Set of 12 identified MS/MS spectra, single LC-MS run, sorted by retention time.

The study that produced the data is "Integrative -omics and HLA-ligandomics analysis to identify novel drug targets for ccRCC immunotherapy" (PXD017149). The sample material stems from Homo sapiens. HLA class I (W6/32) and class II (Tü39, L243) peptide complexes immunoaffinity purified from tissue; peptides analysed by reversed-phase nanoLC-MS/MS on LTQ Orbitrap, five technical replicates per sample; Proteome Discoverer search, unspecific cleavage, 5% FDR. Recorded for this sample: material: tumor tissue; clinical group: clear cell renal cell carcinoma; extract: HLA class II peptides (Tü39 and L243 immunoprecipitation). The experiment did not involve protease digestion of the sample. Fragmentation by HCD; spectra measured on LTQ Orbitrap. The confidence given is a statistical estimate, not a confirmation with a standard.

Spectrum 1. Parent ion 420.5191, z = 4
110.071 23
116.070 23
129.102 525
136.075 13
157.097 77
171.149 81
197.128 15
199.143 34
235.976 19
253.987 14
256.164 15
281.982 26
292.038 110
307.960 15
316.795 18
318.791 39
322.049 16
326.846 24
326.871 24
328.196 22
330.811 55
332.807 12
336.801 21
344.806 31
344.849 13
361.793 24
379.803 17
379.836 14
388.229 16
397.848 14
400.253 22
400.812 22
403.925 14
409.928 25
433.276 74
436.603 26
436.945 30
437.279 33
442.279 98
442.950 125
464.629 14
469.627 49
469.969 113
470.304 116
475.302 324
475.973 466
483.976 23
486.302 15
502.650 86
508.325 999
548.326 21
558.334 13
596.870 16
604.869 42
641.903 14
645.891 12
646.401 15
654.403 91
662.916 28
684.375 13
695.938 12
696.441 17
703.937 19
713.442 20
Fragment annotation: y1+ = 116.07, a2+ = 129.10, b2+ = 157.10, int(VV-CO) = 171.15, int(VV) = 199.14, b3+ = 256.16, y11+++ = 442.28, y12+++ = 475.30, y13+++ = 508.33, y9-NH3++ = 548.33, y10-NH3++ = 604.87, y11-NH3++ = 654.40, y11++ = 662.92, y12-NH3++ = 703.94
Proposed sequence: GVVVVIKRRSGQRKP
Confidence: fairly confident, 90%

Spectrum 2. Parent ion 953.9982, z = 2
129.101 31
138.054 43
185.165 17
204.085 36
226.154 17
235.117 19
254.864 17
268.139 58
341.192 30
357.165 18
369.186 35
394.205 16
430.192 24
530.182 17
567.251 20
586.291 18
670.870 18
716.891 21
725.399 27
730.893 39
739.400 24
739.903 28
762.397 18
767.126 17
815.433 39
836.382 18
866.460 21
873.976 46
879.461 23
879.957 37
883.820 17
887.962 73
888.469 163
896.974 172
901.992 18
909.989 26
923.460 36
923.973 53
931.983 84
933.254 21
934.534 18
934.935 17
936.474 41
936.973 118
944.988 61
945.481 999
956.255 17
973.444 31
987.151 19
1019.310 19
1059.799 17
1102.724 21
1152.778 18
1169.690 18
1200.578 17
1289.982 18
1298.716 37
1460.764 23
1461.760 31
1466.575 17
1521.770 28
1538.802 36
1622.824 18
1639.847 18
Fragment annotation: int(PK) = 226.15, int(HP) = 235.12, b2+ = 268.14, a3+ = 341.19, b3+ = 369.19, y4+ = 430.19, y5+ = 567.25, b11++ = 670.87, b12-NH3++ = 730.89, b12++ = 739.40, b12++ isotope = 739.90, b15-NH3++ = 879.46, b15-NH3++ isotope = 879.96, b15++ = 887.96, b8+ = 934.53, p-H2O++ = 944.99, p-NH3++ = 945.48, y8+ = 973.44, y10+ = 1200.58, b12-NH3+ = 1460.76, b12-NH3+ isotope = 1461.76, y13-NH3+ = 1521.77, y13+ = 1538.80, y14-NH3+ = 1622.82, y14+ = 1639.85
Proposed sequence: (-17.03)-QRTPKIQVYSRHPAEN
Confidence: fairly confident, 90%

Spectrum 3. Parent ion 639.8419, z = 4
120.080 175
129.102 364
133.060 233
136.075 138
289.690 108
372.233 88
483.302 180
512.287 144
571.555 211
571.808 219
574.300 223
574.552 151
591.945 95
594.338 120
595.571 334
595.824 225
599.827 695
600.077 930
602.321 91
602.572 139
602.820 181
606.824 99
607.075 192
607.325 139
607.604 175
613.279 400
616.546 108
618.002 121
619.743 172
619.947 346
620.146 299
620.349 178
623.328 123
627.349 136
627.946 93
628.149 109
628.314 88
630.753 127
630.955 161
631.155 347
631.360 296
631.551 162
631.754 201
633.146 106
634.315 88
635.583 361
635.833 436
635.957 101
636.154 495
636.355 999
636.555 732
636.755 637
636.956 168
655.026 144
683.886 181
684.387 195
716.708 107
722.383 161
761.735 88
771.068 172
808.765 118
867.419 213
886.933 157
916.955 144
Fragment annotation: immonium F = 120.08, y1+ = 133.06, immonium Y = 136.08, b5-H2O++ = 289.69, b4+ = 483.30, b13+++ = 512.29, p-NH3++++ = 635.58, p-NH3++++ isotope = 635.83, b17+++ = 655.03, b11++ = 683.89, b11++ isotope = 684.39, y6+ = 722.38, b20+++ = 771.07, b21+++ = 808.77, y15++ = 867.42, y16++ = 916.96
Proposed sequence: RTPKIQVYSRHPAENGKSNFLN
Confidence: fairly confident, 90%

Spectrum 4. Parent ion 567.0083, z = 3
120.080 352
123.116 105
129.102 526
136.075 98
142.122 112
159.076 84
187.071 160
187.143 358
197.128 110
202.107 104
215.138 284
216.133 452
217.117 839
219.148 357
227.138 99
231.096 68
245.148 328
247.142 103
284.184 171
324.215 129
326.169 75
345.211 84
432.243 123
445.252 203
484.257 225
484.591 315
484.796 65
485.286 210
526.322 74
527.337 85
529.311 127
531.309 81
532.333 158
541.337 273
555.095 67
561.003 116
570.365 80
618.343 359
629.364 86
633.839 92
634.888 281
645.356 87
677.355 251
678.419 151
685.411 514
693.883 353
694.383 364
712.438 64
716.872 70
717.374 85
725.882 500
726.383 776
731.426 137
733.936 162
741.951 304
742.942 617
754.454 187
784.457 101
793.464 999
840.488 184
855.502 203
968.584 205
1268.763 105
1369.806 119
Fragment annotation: a2+ = 187.14, b2-H2O+ = 197.13, b2+ = 215.14, int(SK) = 216.13, y2+ = 217.12, int(TE) = 231.10, b3-H2O+ = 326.17, y3+ = 345.21, y4+ = 432.24, b8++ = 484.80, y9-H2O++ = 485.29, y14+++ = 529.31, y5+ = 531.31, b9-H2O++ = 532.33, b9++ = 541.34, p-H2O+++ = 561.00, y6+ = 618.34, y12++ = 678.42, b6+ = 712.44, y7+ = 731.43, y13-H2O++ = 733.94, b13++ = 741.95, y13++ = 742.94, y14-H2O++ = 784.46, y14++ = 793.46, b7+ = 840.49, b8+ = 968.58
Proposed sequence: ITELRVQKLSVSKPT
Confidence: confident, 99%

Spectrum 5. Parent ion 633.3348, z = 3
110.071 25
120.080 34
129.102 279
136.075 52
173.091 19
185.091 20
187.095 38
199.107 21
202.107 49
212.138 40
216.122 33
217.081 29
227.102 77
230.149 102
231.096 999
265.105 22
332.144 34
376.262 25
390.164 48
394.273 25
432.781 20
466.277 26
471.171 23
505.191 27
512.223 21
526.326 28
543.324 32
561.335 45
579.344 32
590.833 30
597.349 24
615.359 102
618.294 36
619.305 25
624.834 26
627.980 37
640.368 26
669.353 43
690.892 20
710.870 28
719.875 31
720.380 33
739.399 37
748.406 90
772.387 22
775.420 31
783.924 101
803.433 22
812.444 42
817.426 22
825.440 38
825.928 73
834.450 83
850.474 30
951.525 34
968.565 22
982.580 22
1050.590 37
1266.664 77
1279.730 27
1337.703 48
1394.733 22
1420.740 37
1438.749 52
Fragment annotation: int(AT) = 173.09, int(PS) = 185.09, b4-NH3++ = 199.11, b2-H2O+ = 212.14, int(TD) = 217.08, b2+ = 230.15, y2+ = 231.10, y3+ = 332.14, b11++ = 590.83, b12++ = 640.37, b13++ = 690.89, b14-H2O++ = 739.40, b14++ = 748.41, b15++ = 783.92, b16-H2O++ = 825.44, b16-NH3++ = 825.93, b16++ = 834.45, b12+ = 1279.73
Proposed sequence: TKPSPRLGELTVTDATPD
Confidence: fairly confident, 90%

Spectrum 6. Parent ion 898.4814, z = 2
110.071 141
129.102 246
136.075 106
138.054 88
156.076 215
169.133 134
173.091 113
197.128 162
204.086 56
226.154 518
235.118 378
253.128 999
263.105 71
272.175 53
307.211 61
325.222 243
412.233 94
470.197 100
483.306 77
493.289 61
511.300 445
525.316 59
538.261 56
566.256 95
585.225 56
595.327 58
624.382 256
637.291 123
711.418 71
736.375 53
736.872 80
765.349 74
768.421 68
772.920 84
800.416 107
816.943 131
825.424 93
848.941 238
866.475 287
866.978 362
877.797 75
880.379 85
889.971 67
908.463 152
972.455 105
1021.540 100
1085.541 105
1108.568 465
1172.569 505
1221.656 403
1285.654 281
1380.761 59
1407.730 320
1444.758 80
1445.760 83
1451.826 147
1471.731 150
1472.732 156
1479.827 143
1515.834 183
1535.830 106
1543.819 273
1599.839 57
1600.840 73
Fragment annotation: immonium H = 110.07, y1+ = 156.08, a2+ = 169.13, b2+ = 197.13, int(PK) = 226.15, y2-H2O+ = 235.12, y2+ = 253.13, b3-H2O+ = 307.21, b3+ = 325.22, int(PKW) = 412.23, a4+ = 483.31, b4-H2O+ = 493.29, b4+ = 511.30, int(PKWI) = 525.32, y5+ = 595.33, b5+ = 624.38, b6+ = 711.42, y12++ = 736.38, y12++ isotope = 736.87, y13-CH4SO++ = 768.42, y13++ = 800.42, y14-CH4SO++ = 816.94, y7+ = 825.42, y14++ = 848.94, p-CH4SO++ = 866.48, p-CH4SO++ isotope = 866.98, p-NH3++ = 889.97, y8+ = 972.46, y9-CH4SO+ = 1021.54, y9+ = 1085.54, y10-CH4SO+ = 1108.57, y10+ = 1172.57, y11-CH4SO+ = 1221.66, y11+ = 1285.65, b12-CH4SO+ = 1380.76, y12-CH4SO+ = 1407.73, b12+ = 1444.76, b12+ isotope = 1445.76, y12+ = 1471.73, y12+ isotope = 1472.73, b13-CH4SO+ = 1479.83, a13+ = 1515.83, y13-CH4SO+ = 1535.83, b13+ = 1543.82, y13+ = 1599.84, y13+ isotope = 1600.84
Proposed sequence: VPKWISIM(+15.99)TERSVPH
Confidence: confident, 99%

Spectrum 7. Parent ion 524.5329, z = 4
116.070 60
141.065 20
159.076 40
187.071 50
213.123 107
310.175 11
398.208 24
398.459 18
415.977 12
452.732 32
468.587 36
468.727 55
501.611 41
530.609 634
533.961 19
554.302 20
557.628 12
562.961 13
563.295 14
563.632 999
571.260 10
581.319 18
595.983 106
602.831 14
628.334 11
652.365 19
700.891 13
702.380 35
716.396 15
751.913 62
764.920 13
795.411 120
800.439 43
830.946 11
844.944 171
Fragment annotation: y1+ = 116.07, a2+ = 159.08, b2+ = 187.07, y2+ = 213.12, y3+ = 310.18, b13+++ = 530.61, b14+++ = 563.63, b15+++ = 595.98, b16+++ = 628.33, b13++ = 795.41, b14++ = 844.94
Proposed sequence: GEAQVKIWRRSYDVPPPP
Confidence: fairly confident, 90%

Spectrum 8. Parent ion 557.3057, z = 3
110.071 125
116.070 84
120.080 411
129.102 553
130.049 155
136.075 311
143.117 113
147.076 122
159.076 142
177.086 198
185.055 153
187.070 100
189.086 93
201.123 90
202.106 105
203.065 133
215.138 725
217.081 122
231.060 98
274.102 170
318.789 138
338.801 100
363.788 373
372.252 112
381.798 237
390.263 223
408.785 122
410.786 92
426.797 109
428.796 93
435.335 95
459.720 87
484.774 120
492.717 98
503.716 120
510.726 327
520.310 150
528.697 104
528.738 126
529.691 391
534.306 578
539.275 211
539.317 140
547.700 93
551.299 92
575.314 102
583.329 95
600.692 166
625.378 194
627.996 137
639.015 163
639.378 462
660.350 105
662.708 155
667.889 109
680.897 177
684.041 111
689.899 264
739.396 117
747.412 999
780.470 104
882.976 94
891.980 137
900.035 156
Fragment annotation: immonium F = 120.08, y2-H2O+ = 159.08, y2+ = 177.09, y3-H2O+ = 274.10, b8++ = 484.77, b9++ = 534.31, p-H2O+++ = 551.30, b11++ = 639.38, b12-H2O++ = 680.90, b12++ = 689.90, b13++ = 747.41
Proposed sequence: RPLPRFNSVPLTDTG
Confidence: fairly confident, 90%

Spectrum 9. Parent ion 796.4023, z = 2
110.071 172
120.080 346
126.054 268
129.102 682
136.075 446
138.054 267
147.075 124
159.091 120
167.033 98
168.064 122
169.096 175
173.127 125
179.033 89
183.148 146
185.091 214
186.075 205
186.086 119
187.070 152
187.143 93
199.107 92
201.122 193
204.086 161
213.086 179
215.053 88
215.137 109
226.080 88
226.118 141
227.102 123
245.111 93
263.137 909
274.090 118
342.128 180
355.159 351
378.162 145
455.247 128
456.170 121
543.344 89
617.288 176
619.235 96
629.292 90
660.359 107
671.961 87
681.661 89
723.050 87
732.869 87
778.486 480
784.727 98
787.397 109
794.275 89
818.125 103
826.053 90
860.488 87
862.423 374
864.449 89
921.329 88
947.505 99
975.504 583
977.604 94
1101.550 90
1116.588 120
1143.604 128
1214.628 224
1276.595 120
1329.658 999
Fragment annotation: immonium F = 120.08, a2+ = 173.13, b2+ = 201.12, y2+ = 263.14, int(PAAD) = 355.16, y3+ = 378.16, y6+ = 617.29, p-H2O++ = 787.40, b8+ = 862.42, a9+ = 947.51, b9+ = 975.50, b12+ = 1214.63, b13+ = 1329.66
Proposed sequence: SLSSRTTELPAADPF
Confidence: fairly confident, 90%

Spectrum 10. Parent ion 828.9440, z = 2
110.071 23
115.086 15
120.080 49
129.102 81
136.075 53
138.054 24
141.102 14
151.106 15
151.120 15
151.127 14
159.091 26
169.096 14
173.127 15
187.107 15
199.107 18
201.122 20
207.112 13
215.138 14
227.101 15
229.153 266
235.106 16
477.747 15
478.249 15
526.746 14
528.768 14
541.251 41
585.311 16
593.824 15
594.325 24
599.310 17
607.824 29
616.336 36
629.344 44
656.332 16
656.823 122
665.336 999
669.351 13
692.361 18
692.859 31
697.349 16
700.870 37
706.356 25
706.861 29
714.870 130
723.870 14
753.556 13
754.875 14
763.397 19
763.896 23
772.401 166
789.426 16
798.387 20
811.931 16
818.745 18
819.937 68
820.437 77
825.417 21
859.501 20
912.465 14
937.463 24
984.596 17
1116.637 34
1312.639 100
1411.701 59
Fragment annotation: immonium F = 120.08, immonium W = 159.09, y2+ = 229.15, b7++ = 477.75, b7++ isotope = 478.25, b4+ = 541.25, b9-NH3++ = 599.31, b9++ = 607.82, b10-H2O++ = 656.33, b10-NH3++ = 656.82, b10++ = 665.34, b5+ = 669.35, b11-NH3++ = 706.36, b11-NH3++ isotope = 706.86, b11++ = 714.87, b12++ = 763.40, b12++ isotope = 763.90, b6+ = 798.39, p-H2O++ = 819.94, p-NH3++ = 820.44, y7+ = 859.50, b7-NH3+ = 937.46, y9+ = 1116.64, b10-NH3+ = 1312.64, b11-NH3+ = 1411.70
Proposed sequence: (-17.03)-QSWRKERFLDVPL
Confidence: confident, 99%

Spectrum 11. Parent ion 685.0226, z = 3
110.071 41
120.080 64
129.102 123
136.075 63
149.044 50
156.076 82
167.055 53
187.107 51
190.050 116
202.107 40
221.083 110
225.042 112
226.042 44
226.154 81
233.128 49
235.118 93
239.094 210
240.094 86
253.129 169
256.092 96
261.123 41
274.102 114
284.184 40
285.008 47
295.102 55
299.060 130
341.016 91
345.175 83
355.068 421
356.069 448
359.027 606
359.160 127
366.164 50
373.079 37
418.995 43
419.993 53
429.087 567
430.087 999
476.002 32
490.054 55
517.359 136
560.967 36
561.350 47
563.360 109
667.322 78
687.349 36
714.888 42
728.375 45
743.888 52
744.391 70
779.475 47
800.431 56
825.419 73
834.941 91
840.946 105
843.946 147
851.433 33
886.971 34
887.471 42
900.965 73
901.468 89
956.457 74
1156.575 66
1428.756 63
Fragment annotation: immonium H = 110.07, y1+ = 156.08, y2-H2O+ = 235.12, y2+ = 253.13, b3-H2O+ = 256.09, b3+ = 274.10, y12++ = 728.38, y7+ = 825.42, y14++ = 840.95, b15++ = 851.43, b16++ = 900.97, b16++ isotope = 901.47, y8+ = 956.46, y10+ = 1156.58
Proposed sequence: GTDVPKWISIMTERSVPH
Confidence: fairly confident, 90%

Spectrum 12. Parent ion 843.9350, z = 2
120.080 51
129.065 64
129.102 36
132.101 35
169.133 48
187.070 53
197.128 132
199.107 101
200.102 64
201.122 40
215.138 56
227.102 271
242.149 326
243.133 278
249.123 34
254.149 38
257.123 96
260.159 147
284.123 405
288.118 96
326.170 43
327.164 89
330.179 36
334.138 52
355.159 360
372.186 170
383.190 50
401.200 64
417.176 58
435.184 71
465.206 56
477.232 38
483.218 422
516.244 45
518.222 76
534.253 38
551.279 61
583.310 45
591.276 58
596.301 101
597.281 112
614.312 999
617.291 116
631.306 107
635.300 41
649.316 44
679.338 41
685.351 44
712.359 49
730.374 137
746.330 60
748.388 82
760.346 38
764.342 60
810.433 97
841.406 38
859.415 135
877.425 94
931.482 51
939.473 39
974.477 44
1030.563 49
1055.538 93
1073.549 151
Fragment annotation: immonium F = 120.08, int(GA) = 129.07, y1+ = 132.10, int(GE) = 187.07, b2-H2O+ = 197.13, int(EP-CO) = 199.11, int(AQ) = 200.10, int(TV) = 201.12, b2+ = 215.14, int(EP) = 227.10, y2-H2O+ = 242.15, y2-NH3+ = 243.13, int(FT) = 249.12, b3-H2O+ = 254.15, int(GAQ) = 257.12, y2+ = 260.16, int(PEG) = 284.12, int(TGE) = 288.12, int(VEP) = 326.17, int(GEF) = 334.14, int(PEGA) = 355.16, b4-H2O+ = 383.19, b4+ = 401.20, int(TGEF) = 435.18, int(EFTV) = 477.23, int(PEGAQ) = 483.22, int(PVPEGA) = 551.28, y6-H2O+ = 596.30, y6-NH3+ = 597.28, y6+ = 614.31, b6-H2O+ = 631.31, b6+ = 649.32, b7-H2O+ = 730.37, b7+ = 748.39, y8+ = 810.43, b8-H2O+ = 859.42, b8+ = 877.43, y9+ = 939.47, b9+ = 974.48, b10-H2O+ = 1055.54, b10+ = 1073.55
Proposed sequence: LTGEFTVEPVPEGAQL
Confidence: confident, 99%